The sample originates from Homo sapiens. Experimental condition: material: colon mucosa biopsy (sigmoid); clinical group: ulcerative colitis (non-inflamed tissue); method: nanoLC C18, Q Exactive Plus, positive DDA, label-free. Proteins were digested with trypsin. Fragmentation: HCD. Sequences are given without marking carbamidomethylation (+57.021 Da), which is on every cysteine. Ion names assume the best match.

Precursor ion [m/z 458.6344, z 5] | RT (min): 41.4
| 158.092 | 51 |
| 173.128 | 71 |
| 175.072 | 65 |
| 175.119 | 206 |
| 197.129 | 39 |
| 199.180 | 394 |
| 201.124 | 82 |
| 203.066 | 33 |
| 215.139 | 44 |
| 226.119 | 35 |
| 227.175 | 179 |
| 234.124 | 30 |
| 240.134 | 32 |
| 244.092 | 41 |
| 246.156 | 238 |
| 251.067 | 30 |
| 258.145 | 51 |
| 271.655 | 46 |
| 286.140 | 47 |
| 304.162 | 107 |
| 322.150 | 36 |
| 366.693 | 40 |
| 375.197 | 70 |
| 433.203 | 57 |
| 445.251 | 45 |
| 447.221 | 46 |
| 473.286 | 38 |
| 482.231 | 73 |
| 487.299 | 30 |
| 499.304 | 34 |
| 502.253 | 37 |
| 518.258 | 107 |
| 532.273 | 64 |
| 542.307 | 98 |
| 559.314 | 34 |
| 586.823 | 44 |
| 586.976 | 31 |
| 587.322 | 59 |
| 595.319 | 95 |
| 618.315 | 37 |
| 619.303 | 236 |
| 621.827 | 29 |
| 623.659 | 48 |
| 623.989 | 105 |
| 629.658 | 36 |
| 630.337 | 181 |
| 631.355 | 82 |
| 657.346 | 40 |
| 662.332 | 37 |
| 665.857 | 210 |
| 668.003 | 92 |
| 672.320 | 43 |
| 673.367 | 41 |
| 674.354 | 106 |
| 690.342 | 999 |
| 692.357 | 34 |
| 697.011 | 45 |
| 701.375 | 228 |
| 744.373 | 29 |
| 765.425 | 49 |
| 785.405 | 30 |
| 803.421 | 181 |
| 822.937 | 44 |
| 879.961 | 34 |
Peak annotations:
175.119 → y1
246.156 → y2
375.197 → y3
586.823 → y10²⁺
630.337 → y11²⁺
665.857 → y12²⁺
701.375 → y13²⁺
765.425 → y14²⁺
822.937 → y15²⁺
879.961 → y16²⁺
586.976 → y16³⁺
629.658 → y17³⁺
668.003 → y18³⁺
697.011 → y19³⁺
201.124 → b2
158.092 → y1-NH3
621.827 → y11-NH3²⁺
657.346 → y12-NH3²⁺
173.128 → a2
587.322 → y10²⁺ isotope
Suggested sequence: LSSDQNDKAASAAREELKEAR (prob. 99%)
Elemental formula: C92H157N31O37
Cleavages seen: 13 of 20
Protein match: Lamin-B2 (LMNB2, Q03252)
Protein positions: 291-311
Taxon: Homo sapiens
Observed mass: 2288.136 Da
Stretches of unproven order: L1-S2, A12-K18